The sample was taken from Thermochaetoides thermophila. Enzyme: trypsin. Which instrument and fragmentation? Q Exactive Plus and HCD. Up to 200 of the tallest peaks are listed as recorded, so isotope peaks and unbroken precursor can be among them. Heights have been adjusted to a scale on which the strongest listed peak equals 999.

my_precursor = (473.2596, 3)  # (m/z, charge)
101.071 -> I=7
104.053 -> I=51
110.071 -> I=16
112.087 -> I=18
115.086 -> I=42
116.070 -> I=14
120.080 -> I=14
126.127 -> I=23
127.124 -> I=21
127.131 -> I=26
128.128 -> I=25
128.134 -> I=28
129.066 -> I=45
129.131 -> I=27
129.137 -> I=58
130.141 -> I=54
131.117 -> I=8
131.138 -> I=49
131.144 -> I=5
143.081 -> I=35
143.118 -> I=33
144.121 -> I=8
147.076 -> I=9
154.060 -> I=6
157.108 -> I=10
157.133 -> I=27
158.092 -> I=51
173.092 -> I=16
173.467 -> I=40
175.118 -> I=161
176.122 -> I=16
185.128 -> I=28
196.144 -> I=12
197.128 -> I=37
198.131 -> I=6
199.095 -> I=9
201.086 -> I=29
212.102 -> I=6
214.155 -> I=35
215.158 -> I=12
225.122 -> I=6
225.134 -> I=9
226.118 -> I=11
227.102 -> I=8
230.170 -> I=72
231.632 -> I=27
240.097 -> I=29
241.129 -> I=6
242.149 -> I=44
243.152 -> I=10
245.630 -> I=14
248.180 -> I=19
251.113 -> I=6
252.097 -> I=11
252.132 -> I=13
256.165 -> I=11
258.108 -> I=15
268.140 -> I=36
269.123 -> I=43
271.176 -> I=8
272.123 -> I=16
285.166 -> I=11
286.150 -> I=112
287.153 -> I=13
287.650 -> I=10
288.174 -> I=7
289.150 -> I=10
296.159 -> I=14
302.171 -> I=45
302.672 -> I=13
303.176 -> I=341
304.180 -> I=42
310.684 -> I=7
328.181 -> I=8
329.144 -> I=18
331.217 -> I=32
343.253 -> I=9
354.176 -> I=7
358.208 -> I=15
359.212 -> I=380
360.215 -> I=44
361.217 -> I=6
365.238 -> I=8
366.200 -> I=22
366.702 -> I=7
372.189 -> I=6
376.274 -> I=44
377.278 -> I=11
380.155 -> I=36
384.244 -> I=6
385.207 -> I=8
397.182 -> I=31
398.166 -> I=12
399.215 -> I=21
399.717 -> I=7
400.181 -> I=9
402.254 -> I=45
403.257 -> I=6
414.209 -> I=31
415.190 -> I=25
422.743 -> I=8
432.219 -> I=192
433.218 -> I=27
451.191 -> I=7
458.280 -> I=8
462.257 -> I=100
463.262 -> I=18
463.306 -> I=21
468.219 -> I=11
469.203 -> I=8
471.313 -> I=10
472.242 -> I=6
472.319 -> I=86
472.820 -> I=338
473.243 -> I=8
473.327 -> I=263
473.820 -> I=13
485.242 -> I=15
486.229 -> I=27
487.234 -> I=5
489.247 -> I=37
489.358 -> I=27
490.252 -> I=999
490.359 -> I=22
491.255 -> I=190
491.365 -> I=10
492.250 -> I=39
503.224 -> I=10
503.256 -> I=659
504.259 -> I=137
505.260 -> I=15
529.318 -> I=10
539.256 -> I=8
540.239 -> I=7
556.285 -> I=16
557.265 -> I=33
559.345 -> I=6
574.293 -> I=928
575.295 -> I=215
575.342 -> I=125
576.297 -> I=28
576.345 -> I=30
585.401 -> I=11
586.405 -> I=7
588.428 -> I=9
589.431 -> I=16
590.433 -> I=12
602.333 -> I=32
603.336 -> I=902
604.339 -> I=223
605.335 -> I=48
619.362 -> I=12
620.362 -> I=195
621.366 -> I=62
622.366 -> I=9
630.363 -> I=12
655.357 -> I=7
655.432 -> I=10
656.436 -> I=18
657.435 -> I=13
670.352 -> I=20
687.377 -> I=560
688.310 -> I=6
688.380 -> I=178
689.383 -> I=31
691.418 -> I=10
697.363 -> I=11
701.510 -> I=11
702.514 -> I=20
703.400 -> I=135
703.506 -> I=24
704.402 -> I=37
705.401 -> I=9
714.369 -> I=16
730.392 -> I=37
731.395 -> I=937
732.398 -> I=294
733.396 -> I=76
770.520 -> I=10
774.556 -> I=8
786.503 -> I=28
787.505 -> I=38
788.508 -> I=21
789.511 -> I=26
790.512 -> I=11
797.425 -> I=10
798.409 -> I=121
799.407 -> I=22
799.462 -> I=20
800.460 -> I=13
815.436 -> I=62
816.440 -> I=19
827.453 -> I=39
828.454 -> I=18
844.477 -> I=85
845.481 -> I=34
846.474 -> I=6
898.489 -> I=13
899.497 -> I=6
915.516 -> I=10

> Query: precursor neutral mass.
First m/z − 1.00728, then × 3: 1416.757 Da.

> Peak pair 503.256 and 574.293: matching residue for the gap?
The gap amounts to 71.037; the matching residue is alanine (A) at residue mass 71.037.

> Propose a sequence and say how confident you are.
[TMT6plex]-EMLQLAAEQR
Confidence: 99%

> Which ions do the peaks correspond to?
175.118: y1 | 303.176: y2 | 432.219: y3 | 503.256: y4 | 252.132: y4++ | 574.293: y5 | 287.650: y5++ | 687.377: y6 | 815.436: y7 | 359.212: b1 | 490.252: b2 | 603.336: b3 | 731.395: b4 | 844.477: b5 | 915.516: b6 | 157.108: y1-H2O | 158.092: y1-NH3 | 285.166: y2-H2O | 286.150: y2-NH3 | 414.209: y3-H2O | 415.190: y3-NH3 | 485.242: y4-H2O | 486.229: y4-NH3 | 556.285: y5-H2O | 557.265: y5-NH3 | 670.352: y6-NH3 | 797.425: y7-H2O | 798.409: y7-NH3 | 399.215: y7-H2O++ | 714.369: b4-NH3 | 827.453: b5-NH3 | 898.489: b6-NH3 | 331.217: a1 | 462.257: a2 | 575.342: a3 | 703.400: a4 | 115.086: internal AA-CO | 143.081: internal AA | 157.133: internal LA-CO | 173.092: internal AE-CO | 185.128: internal LA | 201.086: internal AE | 214.155: internal LQ-CO | 240.097: internal EQ-H2O | 242.149: internal LQ | 256.165: internal LAA | 258.108: internal EQ | 272.123: internal AAE | 329.144: internal AEQ | 385.207: internal LAAE | 400.181: internal AAEQ | 101.071: immonium Q | 104.053: immonium M | 112.087: immonium R-NH3 | 230.170: intact tag | 126.127: reporter | 127.124: reporter | 127.131: reporter | 128.128: reporter | 128.134: reporter | 129.131: reporter | 129.137: reporter | 130.141: reporter | 131.138: reporter | 131.144: reporter | 176.122: y1 M+1 | 215.158: internal LQ-CO M+1 | 243.152: internal LQ M+1 | 287.153: y2-NH3 M+1 | 304.180: y2 M+1 | 360.215: b1 M+1 | 361.217: b1 M+2 | 399.717: y7-H2O++ M+1 | 433.218: y3 M+1 | 463.262: a2 M+1 | 487.234: y4-NH3 M+1 | 491.255: b2 M+1 | 504.259: y4 M+1 | 505.260: y4 M+2 | 575.295: y5 M+1 | 576.297: y5 M+2 | 576.345: a3 M+1 | 604.339: b3 M+1 | 688.380: y6 M+1 | 689.383: y6 M+2 | 704.402: a4 M+1 | 705.401: a4 M+2 | 732.398: b4 M+1 | 733.396: b4 M+2 | 799.407: y7-NH3 M+1 | 816.440: y7 M+1 | 828.454: b5-NH3 M+1 | 845.481: b5 M+1 | 899.497: b6-NH3 M+1